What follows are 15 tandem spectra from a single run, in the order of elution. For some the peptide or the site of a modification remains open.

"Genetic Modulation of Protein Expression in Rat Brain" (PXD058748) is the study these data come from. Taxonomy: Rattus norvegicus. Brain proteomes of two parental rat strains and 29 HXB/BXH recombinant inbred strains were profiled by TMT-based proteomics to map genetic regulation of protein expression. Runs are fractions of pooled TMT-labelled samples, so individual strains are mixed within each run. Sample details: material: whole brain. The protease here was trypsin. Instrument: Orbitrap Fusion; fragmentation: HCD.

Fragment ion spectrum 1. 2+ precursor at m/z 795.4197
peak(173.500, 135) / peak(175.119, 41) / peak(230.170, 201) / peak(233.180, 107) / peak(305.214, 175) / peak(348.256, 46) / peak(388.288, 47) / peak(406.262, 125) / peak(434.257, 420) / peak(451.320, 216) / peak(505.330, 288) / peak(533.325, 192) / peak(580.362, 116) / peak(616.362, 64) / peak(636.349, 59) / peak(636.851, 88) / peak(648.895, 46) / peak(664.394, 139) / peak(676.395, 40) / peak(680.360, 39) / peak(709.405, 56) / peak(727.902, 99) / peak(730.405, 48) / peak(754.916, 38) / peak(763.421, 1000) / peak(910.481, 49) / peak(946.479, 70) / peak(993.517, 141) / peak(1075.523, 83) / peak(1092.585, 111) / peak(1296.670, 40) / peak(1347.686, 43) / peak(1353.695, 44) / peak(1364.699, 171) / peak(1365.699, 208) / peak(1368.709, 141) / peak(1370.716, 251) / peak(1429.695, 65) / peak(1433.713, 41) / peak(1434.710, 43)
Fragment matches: 451.32 [y1], 580.36 [y2], 709.41 [y3], 910.48 [y5], 434.26 [b1], 533.33 [b2], 680.36 [b3], 993.52 [y6-64], 1092.59 [y7-64], 616.36 [b3-64], 730.41 [b4-64], 946.48 [b6-64], 1075.52 [b7-64], 406.26 [a1], 505.33 [a2], 763.42 [precursor-64(2+)], 305.21 [intact tag]
Peptide: [TMTpro]-EVM[Oxidation]NSEEK[TMTpro] [99%]
Modifications: a TMTpro tag on the N-terminus, oxidation on M3 and a TMTpro tag on K8
Explained intensity: 60%

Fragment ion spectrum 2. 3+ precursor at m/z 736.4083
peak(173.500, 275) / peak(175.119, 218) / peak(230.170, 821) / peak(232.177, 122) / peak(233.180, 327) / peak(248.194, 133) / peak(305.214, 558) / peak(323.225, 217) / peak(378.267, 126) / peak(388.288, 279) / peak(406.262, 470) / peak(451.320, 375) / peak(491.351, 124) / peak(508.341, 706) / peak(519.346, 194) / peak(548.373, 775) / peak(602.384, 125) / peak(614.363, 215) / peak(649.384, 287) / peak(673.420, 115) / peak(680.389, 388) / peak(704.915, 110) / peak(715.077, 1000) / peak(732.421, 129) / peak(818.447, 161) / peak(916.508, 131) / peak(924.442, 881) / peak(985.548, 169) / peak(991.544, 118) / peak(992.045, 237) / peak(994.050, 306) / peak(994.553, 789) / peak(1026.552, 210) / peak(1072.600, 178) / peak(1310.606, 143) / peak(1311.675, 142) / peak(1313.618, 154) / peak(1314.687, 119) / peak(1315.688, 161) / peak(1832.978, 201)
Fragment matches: 451.32 [y1], 508.34 [y2], 680.39 [y4], 614.36 [y6(2+)], 406.26 [b1], 519.35 [b2], 602.38 [b3-64], 673.42 [b4-64], 916.51 [b7-64], 378.27 [a1], 491.35 [a2], 715.08 [precursor-64(3+)], 305.21 [intact tag]
Peptide: [TMTpro]-TLM[Oxidation]AAGDK[TMTpro]DGDGK[TMTpro] [99%]
Modifications: a TMTpro tag on the N-terminus, oxidation on M3, a TMTpro tag on K8 and a TMTpro tag on K13
Explained intensity: 37%

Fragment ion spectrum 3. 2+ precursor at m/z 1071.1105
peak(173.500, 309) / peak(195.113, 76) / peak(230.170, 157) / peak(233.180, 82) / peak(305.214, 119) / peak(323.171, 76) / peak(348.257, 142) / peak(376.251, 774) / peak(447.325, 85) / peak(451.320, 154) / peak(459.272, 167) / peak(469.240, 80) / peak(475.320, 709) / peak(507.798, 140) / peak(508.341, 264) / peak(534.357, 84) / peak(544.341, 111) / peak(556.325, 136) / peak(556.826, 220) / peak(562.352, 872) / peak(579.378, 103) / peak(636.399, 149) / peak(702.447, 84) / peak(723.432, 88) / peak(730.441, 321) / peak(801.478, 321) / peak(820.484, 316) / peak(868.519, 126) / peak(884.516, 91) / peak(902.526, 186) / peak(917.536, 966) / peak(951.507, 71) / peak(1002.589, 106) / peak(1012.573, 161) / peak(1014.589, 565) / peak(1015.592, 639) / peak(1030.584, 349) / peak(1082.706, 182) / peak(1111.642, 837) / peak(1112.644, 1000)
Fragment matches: 451.32 [y1], 508.34 [y2], 579.38 [y3], 636.40 [y4], 723.43 [y5], 820.48 [y6], 917.54 [y7], 1014.59 [y8], 507.80 [y8(2+)], 1111.64 [y9], 556.33 [y9(2+)], 376.25 [b1], 475.32 [b2], 562.35 [b3], 730.44 [b5], 801.48 [b6], 902.53 [b7], 1030.58 [b8], 544.34 [b3-18], 884.52 [b7-18], 1012.57 [b8-18], 348.26 [a1], 447.33 [a2], 534.36 [a3], 702.45 [a5], 1002.59 [a8], 195.11 [PP internal], 323.17 [QPP internal], 469.24 [PAATQ internal], 305.21 [intact tag], 1015.59 [y8+i], 1112.64 [y9+i]
Peptide: [TMTpro]-AVSPAATQPPPPSGAGK[TMTpro] [99%]
Modifications: a TMTpro tag on the N-terminus and a TMTpro tag on K17
Explained intensity: 89%

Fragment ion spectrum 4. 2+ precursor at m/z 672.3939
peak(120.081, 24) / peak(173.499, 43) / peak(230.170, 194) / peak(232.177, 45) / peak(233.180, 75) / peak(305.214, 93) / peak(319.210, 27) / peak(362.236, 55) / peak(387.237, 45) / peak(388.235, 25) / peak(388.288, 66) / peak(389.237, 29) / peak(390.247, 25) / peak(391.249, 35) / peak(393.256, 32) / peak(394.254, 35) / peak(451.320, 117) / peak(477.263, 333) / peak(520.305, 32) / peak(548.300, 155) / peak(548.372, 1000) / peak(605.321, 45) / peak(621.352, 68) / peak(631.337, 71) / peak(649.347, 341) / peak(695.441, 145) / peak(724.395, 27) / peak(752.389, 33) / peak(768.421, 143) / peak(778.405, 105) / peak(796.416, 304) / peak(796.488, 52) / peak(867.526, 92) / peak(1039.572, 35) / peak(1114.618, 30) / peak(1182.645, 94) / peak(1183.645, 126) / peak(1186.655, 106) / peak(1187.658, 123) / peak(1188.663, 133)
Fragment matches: 451.32 [y1], 548.37 [y2], 695.44 [y3], 796.49 [y4], 362.24 [b1], 548.30 [b3], 649.35 [b4], 796.42 [b5], 631.34 [b4-18], 778.41 [b5-18], 520.31 [a3], 621.35 [a4], 768.42 [a5], 120.08 [Imm-F], 305.21 [intact tag]
Peptide: [TMTpro]-GGETFPK[TMTpro] [70%]; or [TMTpro]-GGEFTPK[TMTpro] [5%]
The order of two neighbouring residues is in doubt.

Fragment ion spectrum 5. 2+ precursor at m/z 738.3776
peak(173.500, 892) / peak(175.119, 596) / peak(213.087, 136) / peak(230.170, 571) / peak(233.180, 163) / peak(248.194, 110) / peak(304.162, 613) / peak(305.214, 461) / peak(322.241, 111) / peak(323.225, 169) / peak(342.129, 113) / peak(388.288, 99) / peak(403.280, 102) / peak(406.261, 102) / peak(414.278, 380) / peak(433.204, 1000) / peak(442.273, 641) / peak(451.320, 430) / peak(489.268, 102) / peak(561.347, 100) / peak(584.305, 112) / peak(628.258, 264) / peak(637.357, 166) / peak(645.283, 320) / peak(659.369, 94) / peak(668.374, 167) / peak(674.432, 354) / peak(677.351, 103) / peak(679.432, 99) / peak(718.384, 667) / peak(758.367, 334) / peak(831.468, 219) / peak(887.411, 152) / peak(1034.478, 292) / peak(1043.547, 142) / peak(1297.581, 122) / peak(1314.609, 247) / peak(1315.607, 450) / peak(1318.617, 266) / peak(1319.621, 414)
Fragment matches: 175.12 [y1], 304.16 [y2], 433.20 [y3], 645.28 [y5], 758.37 [y6], 887.41 [y7], 1034.48 [y8], 442.27 [b1], 718.38 [b3], 831.47 [b4], 1043.55 [b6], 628.26 [y5-17], 414.28 [a1], 561.35 [a2], 213.09 [PD internal], 342.13 [PDE internal], 305.21 [intact tag]
Peptide: [TMTpro]-HFEIPDEER [99%]
Modifications: a TMTpro tag on the N-terminus
Explained intensity: 54%

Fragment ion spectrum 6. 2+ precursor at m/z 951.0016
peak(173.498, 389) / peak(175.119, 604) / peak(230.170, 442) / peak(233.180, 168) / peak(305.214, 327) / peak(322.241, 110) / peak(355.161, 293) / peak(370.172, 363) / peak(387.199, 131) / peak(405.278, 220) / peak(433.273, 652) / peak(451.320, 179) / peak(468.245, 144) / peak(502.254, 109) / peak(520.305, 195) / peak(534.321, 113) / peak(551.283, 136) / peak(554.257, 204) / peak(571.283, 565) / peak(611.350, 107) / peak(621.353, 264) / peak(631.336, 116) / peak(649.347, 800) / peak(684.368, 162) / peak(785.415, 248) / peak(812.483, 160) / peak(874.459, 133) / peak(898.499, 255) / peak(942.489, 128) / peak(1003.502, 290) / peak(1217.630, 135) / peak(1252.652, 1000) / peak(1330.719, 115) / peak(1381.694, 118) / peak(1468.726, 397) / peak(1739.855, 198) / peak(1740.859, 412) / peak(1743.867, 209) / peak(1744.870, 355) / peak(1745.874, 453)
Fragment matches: 175.12 [y1], 387.20 [y3], 571.28 [y5], 684.37 [y6], 785.42 [y7], 898.50 [y8], 1252.65 [y11], 1381.69 [y12], 1468.73 [y13], 433.27 [b1], 520.31 [b2], 649.35 [b3], 874.46 [b5], 1003.50 [b6], 1217.63 [b8], 1330.72 [b9], 370.17 [y3-17], 554.26 [y5-17], 631.34 [b3-18], 405.28 [a1], 621.35 [a3], 942.49 [precursor-17(2+)], 355.16 [EPQ internal], 468.25 [PQEI internal], 305.21 [intact tag]
Peptide: [TMTpro]-QSEPQEITLPSPDR [99%]
Modifications: a TMTpro tag on the N-terminus
Explained intensity: 69%

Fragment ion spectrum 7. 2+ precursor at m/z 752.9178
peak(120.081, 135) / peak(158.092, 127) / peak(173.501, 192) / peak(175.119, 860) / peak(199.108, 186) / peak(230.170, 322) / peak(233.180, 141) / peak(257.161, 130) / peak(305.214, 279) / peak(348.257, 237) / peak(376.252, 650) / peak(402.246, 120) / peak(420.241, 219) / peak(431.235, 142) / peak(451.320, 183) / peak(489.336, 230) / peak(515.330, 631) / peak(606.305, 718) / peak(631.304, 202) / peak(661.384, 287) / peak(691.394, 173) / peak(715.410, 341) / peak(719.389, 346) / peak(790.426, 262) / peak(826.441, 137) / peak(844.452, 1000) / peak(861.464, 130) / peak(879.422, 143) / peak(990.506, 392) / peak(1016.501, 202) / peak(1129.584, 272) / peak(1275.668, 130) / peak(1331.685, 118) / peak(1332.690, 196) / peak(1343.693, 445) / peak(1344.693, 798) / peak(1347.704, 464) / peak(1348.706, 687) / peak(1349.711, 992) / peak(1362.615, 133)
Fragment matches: 175.12 [y1], 402.25 [y4], 515.33 [y5], 715.41 [y7], 844.45 [y8], 1016.50 [y10], 1129.58 [y11], 376.25 [b1], 489.34 [b2], 661.38 [b4], 790.43 [b5], 861.46 [b6], 990.51 [b7], 158.09 [y1-17], 257.16 [y2-17], 826.44 [y8-18], 348.26 [a1], 305.21 [intact tag]
Peptide: [TMTpro]-ALGDEAELGAVR [99%]
Modifications: a TMTpro tag on the N-terminus
Explained intensity: 47%

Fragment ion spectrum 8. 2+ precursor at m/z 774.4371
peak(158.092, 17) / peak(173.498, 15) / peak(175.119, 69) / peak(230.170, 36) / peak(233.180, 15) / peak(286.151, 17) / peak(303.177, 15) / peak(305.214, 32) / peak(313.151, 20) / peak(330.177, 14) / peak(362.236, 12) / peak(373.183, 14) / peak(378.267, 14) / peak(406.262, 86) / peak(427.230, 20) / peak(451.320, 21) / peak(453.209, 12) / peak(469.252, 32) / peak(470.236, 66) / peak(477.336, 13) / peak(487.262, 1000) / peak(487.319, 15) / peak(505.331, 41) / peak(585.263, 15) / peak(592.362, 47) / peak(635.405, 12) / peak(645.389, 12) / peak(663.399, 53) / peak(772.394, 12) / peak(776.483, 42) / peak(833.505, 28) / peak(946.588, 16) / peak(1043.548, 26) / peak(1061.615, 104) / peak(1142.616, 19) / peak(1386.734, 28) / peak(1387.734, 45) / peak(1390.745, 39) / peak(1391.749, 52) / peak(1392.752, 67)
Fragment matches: 175.12 [y1], 303.18 [y3], 487.26 [y5], 772.39 [y8], 1043.55 [y11], 1142.62 [y12], 406.26 [b1], 505.33 [b2], 592.36 [b3], 663.40 [b4], 776.48 [b5], 833.51 [b6], 946.59 [b7], 1061.62 [b8], 158.09 [y1-17], 286.15 [y3-17], 373.18 [y4-17], 469.25 [y5-18], 470.24 [y5-17], 585.26 [y6-17], 487.32 [b2-18], 645.39 [b4-18], 378.27 [a1], 477.34 [a2], 635.41 [a4], 313.15 [PSGA internal], 305.21 [intact tag]
Peptide: [TMTpro]-TVSALGLDPSGAR [99%]
Modifications: a TMTpro tag on the N-terminus
Explained intensity: 83%

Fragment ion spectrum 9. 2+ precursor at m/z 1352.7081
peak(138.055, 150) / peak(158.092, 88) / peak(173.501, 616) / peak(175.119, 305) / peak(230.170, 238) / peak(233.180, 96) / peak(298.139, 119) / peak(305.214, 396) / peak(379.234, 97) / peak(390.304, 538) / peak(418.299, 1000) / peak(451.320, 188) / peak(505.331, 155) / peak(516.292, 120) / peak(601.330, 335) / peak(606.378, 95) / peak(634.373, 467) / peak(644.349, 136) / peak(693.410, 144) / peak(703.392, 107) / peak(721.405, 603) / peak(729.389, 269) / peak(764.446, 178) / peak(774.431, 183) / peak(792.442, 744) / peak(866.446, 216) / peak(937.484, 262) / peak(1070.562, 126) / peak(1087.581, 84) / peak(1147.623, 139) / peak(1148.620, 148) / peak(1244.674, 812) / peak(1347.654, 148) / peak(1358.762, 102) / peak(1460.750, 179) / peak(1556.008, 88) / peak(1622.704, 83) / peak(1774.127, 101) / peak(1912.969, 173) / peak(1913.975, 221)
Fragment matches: 175.12 [y1], 601.33 [y5], 729.39 [y7], 866.45 [y8], 937.48 [y9], 1147.62 [y11], 1244.67 [y12], 1912.97 [y18], 418.30 [b1], 505.33 [b2], 634.37 [b3], 721.41 [b4], 792.44 [b5], 1347.65 [b10], 1460.75 [b11], 158.09 [y1-17], 703.39 [b4-18], 774.43 [b5-18], 1148.62 [b20-18(2+)], 390.30 [a1], 606.38 [a3], 693.41 [a4], 764.45 [a5], 298.14 [APE internal], 379.23 [PPIA internal], 516.29 [PPIAH internal], 305.21 [intact tag], 1913.98 [y18+i]
Peptide: [TMTpro]-ISESAPEAEELPPIAHGAPITDR [99%]
Modifications: a TMTpro tag on the N-terminus
Explained intensity: 80%

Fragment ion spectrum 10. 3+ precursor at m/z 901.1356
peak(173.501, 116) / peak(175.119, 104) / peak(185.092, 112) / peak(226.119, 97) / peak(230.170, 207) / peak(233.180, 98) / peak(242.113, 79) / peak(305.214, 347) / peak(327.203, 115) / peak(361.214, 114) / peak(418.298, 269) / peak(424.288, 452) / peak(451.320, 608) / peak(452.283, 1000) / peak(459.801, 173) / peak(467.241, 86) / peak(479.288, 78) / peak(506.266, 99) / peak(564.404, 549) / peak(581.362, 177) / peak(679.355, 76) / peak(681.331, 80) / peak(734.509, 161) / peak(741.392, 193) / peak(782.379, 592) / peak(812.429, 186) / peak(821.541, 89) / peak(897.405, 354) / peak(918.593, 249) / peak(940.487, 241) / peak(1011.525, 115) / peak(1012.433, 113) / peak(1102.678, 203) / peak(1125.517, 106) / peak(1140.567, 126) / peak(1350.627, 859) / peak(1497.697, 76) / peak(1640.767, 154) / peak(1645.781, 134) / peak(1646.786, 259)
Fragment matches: 451.32 [y1], 564.40 [y2], 734.51 [y4], 821.54 [y5], 918.59 [y6], 459.80 [y6(2+)], 1102.68 [y8], 418.30 [b1], 581.36 [b2], 741.39 [b3], 812.43 [b4], 940.49 [b5], 1011.53 [b6], 1140.57 [b7], 242.11 [PSG internal], 305.21 [intact tag]
Peptide: [TMTpro]-LYC[Carbamidomethyl]AQAEGGSEEPSPSGILK[TMTpro] [99%]
Modifications: a TMTpro tag on the N-terminus, carbamidomethylation on C3 and a TMTpro tag on K20
Explained intensity: 41%
Likely also present: [TMTpro]-FPQLDDTSFANSR (2+), giving 175.12 [y1], 681.33 [y6], 782.38 [y7], 897.41 [y8], 1012.43 [y9], 1125.52 [y10], 1350.63 [y12]

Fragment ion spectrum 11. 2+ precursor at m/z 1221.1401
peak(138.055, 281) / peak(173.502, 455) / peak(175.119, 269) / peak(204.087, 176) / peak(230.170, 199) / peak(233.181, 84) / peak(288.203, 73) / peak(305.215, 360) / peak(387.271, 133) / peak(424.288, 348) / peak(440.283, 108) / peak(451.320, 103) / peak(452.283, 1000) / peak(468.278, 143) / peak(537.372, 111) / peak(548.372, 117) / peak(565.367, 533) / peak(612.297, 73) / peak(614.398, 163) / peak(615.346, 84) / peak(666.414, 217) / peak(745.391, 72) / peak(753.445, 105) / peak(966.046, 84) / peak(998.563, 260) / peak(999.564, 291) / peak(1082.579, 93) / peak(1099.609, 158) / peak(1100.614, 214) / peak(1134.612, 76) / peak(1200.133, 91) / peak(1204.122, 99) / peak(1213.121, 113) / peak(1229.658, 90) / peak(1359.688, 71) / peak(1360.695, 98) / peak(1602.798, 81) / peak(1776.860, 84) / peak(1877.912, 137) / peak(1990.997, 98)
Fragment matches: 175.12 [y1], 288.20 [y2], 387.27 [y3], 614.40 [y5], 998.56 [y9], 1099.61 [y10], 1359.69 [y12], 452.28 [b1], 565.37 [b2], 666.41 [b3], 753.45 [b4], 1082.58 [b7], 424.29 [a1], 537.37 [a2], 612.30 [PTGEQV internal], 305.22 [intact tag], 999.56 [y9+i], 1100.61 [y10+i], 1360.70 [y12+i]
Peptide: [TMTpro]-FITSSNQMETPTGEQVVLR [99%]
Modifications: a TMTpro tag on the N-terminus
Explained intensity: 62%

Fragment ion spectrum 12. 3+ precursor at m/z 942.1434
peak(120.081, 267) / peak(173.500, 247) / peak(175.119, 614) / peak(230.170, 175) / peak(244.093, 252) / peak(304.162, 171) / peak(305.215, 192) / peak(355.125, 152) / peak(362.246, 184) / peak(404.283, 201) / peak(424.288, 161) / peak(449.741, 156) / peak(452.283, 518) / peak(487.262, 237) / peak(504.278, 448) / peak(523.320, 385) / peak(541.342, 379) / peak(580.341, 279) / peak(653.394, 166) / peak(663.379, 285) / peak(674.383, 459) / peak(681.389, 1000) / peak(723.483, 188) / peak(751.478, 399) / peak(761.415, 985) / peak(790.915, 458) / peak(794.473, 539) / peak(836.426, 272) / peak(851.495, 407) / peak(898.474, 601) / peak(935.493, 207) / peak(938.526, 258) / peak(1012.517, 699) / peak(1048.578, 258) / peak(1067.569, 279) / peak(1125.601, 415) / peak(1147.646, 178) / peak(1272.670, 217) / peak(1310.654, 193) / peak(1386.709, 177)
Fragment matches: 175.12 [y1], 304.16 [y2], 504.28 [y4], 674.38 [y6], 761.42 [y7], 898.47 [y8], 449.74 [y8(2+)], 1012.52 [y9], 1125.60 [y10], 1272.67 [y11], 1386.71 [y12], 452.28 [b1], 523.32 [b2], 580.34 [b3], 681.39 [b4], 794.47 [b5], 851.50 [b6], 938.53 [b7], 1067.57 [b8], 1310.65 [b10], 663.38 [b4-18], 424.29 [a1], 653.39 [a4], 244.09 [QD internal], 120.08 [Imm-F], 305.22 [intact tag]
Peptide: [TMTpro]-FAGTLGSEQDQNFLNHSGISLER [99%]
Modifications: a TMTpro tag on the N-terminus
Explained intensity: 74%

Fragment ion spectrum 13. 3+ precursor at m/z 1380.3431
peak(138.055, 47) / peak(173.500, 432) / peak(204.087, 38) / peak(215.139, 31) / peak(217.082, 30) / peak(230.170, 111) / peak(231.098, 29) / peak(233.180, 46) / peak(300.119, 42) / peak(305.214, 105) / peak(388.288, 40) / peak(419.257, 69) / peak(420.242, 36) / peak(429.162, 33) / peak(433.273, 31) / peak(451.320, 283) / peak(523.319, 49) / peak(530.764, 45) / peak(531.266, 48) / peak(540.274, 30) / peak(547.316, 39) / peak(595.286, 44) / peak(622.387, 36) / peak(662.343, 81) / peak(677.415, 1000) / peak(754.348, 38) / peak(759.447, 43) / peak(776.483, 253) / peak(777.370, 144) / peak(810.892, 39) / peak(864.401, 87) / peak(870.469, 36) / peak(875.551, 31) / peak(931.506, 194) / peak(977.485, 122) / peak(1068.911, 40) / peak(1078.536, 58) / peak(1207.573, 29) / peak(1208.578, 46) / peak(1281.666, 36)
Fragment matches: 451.32 [y1], 677.42 [y3], 776.48 [y4], 875.55 [y5], 419.26 [b1], 547.32 [b2], 662.34 [b3], 777.37 [b4], 864.40 [b5], 977.49 [b6], 1078.54 [b7], 1207.57 [b8], 215.14 [LT internal], 217.08 [TD internal], 231.10 [TE internal], 305.21 [intact tag]
Peptide: [TMTpro]-NQDDSLTETDTLEITDQDM[Oxidation]FGDASTSLVVPEK[TMTpro] [90%]
Modifications: a TMTpro tag on the N-terminus, oxidation on M19 and a TMTpro tag on K32
Explained intensity: 60%

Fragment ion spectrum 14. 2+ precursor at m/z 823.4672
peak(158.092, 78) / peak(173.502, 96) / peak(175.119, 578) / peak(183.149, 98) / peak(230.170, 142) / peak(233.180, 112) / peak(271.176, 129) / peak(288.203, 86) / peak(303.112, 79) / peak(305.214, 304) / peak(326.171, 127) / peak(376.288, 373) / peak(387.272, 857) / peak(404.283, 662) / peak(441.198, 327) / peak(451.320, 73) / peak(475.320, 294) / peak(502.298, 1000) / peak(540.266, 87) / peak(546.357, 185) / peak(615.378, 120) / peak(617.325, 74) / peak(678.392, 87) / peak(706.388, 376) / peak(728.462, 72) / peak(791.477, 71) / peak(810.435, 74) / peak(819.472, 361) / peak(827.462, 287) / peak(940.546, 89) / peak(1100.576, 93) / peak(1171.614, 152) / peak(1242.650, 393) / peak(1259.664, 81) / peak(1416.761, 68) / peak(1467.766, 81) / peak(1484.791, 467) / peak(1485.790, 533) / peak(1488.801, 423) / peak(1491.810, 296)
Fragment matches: 175.12 [y1], 288.20 [y2], 387.27 [y3], 502.30 [y4], 617.33 [y5], 827.46 [y7], 940.55 [y8], 1100.58 [y9], 1171.61 [y10], 1242.65 [y11], 404.28 [b1], 475.32 [b2], 546.36 [b3], 706.39 [b4], 819.47 [b5], 1259.66 [b9], 158.09 [y1-17], 271.18 [y2-17], 810.44 [y7-17], 376.29 [a1], 678.39 [a4], 791.48 [a5], 303.11 [AAC[Carbamidomethyl] internal], 326.17 [PID internal], 441.20 [PIDD internal], 540.27 [PIDDV internal], 305.21 [intact tag]
Peptide: [TMTpro]-VAAC[Carbamidomethyl]LPIDDVLR [99%]
Modifications: a TMTpro tag on the N-terminus and carbamidomethylation on C4
Explained intensity: 74%

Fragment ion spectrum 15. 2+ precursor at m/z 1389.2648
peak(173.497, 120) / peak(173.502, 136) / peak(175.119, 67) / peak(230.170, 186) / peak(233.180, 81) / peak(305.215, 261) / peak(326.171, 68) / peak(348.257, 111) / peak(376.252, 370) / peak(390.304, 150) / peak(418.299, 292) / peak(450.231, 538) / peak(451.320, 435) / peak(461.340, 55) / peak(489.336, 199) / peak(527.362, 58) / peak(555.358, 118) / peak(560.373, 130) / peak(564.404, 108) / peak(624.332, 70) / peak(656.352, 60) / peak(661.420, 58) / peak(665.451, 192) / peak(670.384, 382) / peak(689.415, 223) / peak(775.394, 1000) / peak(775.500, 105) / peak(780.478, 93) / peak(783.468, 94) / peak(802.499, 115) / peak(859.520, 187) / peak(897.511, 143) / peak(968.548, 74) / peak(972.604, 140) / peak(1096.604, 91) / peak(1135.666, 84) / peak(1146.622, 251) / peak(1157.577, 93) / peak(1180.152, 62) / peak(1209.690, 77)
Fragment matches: 451.32 [y1], 564.40 [y2], 665.45 [y3], 780.48 [y4], 418.30 [b1], 555.36 [b2], 670.38 [b3], 783.47 [b4], 897.51 [b5], 968.55 [b6], 1096.60 [b7], 1209.69 [b8], 390.30 [a1], 527.36 [a2], 305.22 [intact tag]
Peptide: [TMTpro]-LHDINAQLVEDQGFLDTLK[TMTpro] [99%]
Modifications: a TMTpro tag on the N-terminus and a TMTpro tag on K19
Explained intensity: 36%